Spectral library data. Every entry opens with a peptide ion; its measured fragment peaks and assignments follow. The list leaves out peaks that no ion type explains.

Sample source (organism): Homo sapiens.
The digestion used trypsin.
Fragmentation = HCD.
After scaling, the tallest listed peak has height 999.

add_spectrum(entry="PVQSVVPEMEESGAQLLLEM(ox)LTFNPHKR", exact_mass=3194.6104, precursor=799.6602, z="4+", peak_mz=[169.133,175.119,197.128,199.108,227.102,261.091,325.187,358.143,394.208,412.219,414.234,483.293,487.185,493.277,511.288,537.325,592.344,610.355,616.228,651.368,701.368,757.911,814.453,836.450,862.762,878.484,878.982,899.484,942.512,954.028,986.028,1012.570,1050.550,1115.071,1180.593,1181.094,1288.645,1401.729], height=[135,145,110,146,409,136,556,140,145,236,101,146,272,456,463,358,183,999,210,147,131,195,190,340,140,130,154,193,352,122,415,94,271,193,118,189,112,93], label=["a(2)","y(1)","b(2)","int. PE-CO","int. PE","int. EM","b(3)","int. PEM","b(4)-H2O","b(4)","int. VQSV","a(5)","int. PEME","b(5)-H2O","b(5)","y(4)","b(6)-H2O","b(6)","int. PEMEE","y(5)","y(11)^2","y(12)^2","y(13)^2","b(8)","y(22)^3","y(14)^2","y(14)^2+i","y(7)","y(16)^2","y(17)-CH4SO^2","y(17)^2","y(8)","y(18)^2","y(19)^2","y(20)^2","y(20)^2+i","y(10)","y(11)"])
ID confidence: almost certain

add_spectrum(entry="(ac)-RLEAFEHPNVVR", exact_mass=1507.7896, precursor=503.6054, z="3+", peak_mz=[110.072,120.081,175.119,212.103,221.128,274.187,292.679,311.172,361.207,373.256,454.226,463.230,487.299,497.601,497.935,584.352,641.338,659.350,721.410,760.398,770.382,788.393,907.442,925.453], height=[509,184,189,70,102,49,331,59,75,74,92,155,180,326,447,999,69,100,68,105,199,432,61,113], label=["Imm-H","Imm-F","y(1)","int. PN","b(3)^2","y(2)","y(5)^2","int. PNV","y(6)^2","y(3)","b(7)-H2O^2","b(7)^2","y(4)","prec-H2O^3","prec-H2O^3+i","y(5)","b(5)-H2O","b(5)","y(6)","a(6)","b(6)-H2O","b(6)","b(7)-H2O","b(7)"])
ID confidence: almost certain

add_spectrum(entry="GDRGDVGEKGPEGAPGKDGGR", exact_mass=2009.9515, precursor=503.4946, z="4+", peak_mz=[155.081,175.119,186.123,283.177,284.123,289.161,343.682,404.187,501.204,549.270,589.305,600.273,613.312,627.787,654.302,657.297,686.358,786.336], height=[551,507,207,199,205,606,999,654,711,529,650,240,413,224,222,278,873,799], label=["int. GP","y(1)","int. KG","int. KGP","int. GPE","y(3)","y(7)^2","y(4)","b(5)","y(12)^2","y(6)","b(6)","y(13)^2","b(13)^2","b(14)-H2O^2","b(7)","y(7)","b(8)"])
ID confidence: almost certain